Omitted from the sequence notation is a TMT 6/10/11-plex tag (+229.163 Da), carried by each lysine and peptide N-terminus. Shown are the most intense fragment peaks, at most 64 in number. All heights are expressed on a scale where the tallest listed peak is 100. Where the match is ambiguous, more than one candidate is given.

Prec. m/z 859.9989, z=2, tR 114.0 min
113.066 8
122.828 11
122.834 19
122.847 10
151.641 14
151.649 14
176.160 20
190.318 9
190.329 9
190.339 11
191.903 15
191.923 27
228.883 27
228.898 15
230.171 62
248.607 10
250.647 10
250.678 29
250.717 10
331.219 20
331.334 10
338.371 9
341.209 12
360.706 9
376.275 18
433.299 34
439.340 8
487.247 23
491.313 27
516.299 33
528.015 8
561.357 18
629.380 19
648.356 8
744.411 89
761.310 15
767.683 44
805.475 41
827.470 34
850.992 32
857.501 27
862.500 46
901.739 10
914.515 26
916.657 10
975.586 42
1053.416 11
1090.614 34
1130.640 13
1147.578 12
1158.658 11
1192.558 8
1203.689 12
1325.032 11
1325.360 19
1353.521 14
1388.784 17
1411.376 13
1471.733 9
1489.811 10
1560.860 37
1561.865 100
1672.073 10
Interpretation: TGQLDLGPFQGK [very strong]
Modified residues: only the fixed ones | Formula: C72[13C]8H129N17[15N]2O22 | Intensity explained: 42% | Backbone bonds with an ion: 9 of 11 | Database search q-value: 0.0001 | Observed mass: 1717.983 Da | Residues whose order the peaks leave open: G2-Q3, P8-F9
Ions assigned: 744.411 -> b5; 230.171 -> whole tag; 862.500 -> y6; 975.586 -> y7; 805.475 -> y5; 1090.614 -> y8; 433.299 -> y2; 516.299 -> b3; 850.992 -> precursor-H2O 2+; 857.501 -> b6; 914.515 -> b7; 331.219 -> b1; 629.380 -> b4; 561.357 -> y3; 376.275 -> y1; 1388.784 -> y11; 1203.689 -> y9

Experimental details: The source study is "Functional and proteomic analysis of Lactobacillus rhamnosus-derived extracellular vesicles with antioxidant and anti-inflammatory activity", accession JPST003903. Sampled organism(s): Lacticaseibacillus rhamnosus. Sample details: strain: BS-Pro-8 (KCTC 15876BP); material: bacterial vesicles (extracellular vesicles and cell-derived vesicles, pooled); method: TMT 6-plex, nano-LC C18, Orbitrap Exploris 480; tmt channels: extracellular vesicles and cell-derived vesicles. Protein digestion was performed with trypsin. Fragmentation was done with HCD.